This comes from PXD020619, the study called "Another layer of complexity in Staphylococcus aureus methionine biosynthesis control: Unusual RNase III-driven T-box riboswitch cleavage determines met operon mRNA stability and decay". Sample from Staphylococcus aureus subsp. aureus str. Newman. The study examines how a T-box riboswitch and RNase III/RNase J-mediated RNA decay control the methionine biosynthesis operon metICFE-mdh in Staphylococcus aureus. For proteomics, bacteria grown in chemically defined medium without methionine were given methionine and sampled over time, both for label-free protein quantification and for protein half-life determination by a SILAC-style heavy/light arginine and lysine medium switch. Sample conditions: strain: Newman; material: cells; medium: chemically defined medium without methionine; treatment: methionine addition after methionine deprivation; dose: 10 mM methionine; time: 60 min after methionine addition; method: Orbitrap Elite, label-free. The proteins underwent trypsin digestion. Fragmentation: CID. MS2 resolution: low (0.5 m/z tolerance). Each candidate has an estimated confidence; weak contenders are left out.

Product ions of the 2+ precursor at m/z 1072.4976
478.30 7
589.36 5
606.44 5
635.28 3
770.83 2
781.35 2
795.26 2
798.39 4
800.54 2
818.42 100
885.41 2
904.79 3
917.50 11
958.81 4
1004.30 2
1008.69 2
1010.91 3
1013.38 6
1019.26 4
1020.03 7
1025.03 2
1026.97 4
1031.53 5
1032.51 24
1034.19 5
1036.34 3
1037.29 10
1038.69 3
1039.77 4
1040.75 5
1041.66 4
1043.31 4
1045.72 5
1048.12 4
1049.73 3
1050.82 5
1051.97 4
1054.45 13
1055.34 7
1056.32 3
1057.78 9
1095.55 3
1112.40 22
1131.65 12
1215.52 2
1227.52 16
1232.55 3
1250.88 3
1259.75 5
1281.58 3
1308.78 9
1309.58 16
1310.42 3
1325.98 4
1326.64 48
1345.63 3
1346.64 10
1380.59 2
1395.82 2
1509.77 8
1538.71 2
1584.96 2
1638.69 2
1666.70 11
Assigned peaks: 589.36: y5-NH3, 606.44: y5, 635.28: b5, 798.39: b6, 818.42: y7, 885.41: b7, 917.50: y8, 1013.38: b8, 1032.51: y9, 1095.55: b9-NH3, 1112.40: b9, 1131.65: y10, 1227.52: b10, 1259.75: y11, 1309.58: b11-NH3, 1310.42: b11-NH3 M+1, 1326.64: b11, 1346.64: y12, 1509.77: y13, 1538.71: b13, 1666.70: b14
Suggested sequence: [+57.0215]-GYDIEYSQVDVPDQPSFK
Conf.: 70%
Could also be: other, 30%
Neutral mass: 2142.981 Da